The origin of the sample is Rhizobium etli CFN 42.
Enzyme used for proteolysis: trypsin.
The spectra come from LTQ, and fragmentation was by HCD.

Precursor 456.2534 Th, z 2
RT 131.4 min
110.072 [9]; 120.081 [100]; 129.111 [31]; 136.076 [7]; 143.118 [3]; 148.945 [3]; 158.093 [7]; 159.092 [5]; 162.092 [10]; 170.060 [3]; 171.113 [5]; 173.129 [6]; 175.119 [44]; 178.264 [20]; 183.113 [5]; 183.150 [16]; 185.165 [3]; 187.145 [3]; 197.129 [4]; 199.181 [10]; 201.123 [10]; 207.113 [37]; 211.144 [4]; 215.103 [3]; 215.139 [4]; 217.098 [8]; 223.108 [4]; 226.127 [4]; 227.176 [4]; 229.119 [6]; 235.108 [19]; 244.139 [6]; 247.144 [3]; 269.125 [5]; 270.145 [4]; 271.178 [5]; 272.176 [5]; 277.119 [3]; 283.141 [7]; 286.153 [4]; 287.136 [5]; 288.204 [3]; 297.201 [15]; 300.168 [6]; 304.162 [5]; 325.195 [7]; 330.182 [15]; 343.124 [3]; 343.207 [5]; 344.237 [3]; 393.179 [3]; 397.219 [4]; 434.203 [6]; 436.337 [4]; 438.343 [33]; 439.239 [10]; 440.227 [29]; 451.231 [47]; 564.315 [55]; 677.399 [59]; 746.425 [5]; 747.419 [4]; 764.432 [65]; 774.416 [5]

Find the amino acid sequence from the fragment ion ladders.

The precursor sits at m/z 456.2534 with charge 2+, so the neutral mass is 910.492 Da.

Here is the y series, read from the C-terminus and starting from water plus a proton (19.018):
y1 175.119: +156.101 = R
y2 304.162: +129.043 = E
y3 451.231: +147.069 = F
y4 564.315: +113.084 = L/I
y5 677.399: +113.084 = L/I
y6 764.432: +87.033 = S
From the final y ion to the full peptide (MH+): 147.07 = F

Record: peptide FSLLFER, matched; mass 910.491 Da, calculated. These steps cannot tell L from I.

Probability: 0.99
Assignments: 175.119 [y1] | 304.162 [y2] | 451.231 [y3] | 564.315 [y4] | 677.399 [y5] | 764.432 [y6] | 235.108 [b2] | 158.093 [y1-NH3] | 286.153 [y2-H2O] | 287.136 [y2-NH3] | 434.203 [y3-NH3] | 746.425 [y6-H2O] | 217.098 [b2-H2O] | 330.182 [b3-H2O] | 207.113 [a2] | 173.129 [SL-CO internal] | 183.113 [SL-H2O internal] | 199.181 [LL-CO internal] | 201.123 [SL internal] | 227.176 [LL internal] | 277.119 [FE internal] | 120.081 [imm(F)]